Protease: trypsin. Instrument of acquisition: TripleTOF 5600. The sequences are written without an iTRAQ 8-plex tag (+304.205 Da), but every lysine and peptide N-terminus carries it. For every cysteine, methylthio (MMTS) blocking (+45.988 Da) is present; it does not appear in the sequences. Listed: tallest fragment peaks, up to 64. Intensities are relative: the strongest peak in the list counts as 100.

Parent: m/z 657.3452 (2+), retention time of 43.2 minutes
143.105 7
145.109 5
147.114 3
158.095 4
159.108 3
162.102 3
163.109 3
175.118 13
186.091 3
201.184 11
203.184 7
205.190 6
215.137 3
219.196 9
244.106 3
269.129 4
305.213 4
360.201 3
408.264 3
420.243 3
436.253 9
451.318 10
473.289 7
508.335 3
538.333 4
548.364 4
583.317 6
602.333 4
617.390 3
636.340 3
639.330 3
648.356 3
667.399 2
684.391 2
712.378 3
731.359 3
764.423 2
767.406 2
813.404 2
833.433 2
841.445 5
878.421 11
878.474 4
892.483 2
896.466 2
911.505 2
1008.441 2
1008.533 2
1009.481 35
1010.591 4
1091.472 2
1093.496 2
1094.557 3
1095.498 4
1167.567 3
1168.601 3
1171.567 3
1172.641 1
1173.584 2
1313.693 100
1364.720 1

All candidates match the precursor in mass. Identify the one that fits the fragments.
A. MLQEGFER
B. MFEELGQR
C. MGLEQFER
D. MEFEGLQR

Option B. Totals of matched b and y ions: 3 for A, 9 for B, 3 for C and 6 for D.

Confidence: very high
Fragment annotation: 158.095 y1-NH3, 175.118 y1, 305.213 whole tag, 360.201 y3, 408.264 a1, 436.253 b1, 473.289 y4, 583.317 b2, 602.333 y5, 712.378 b3, 731.359 y6, 878.421 y7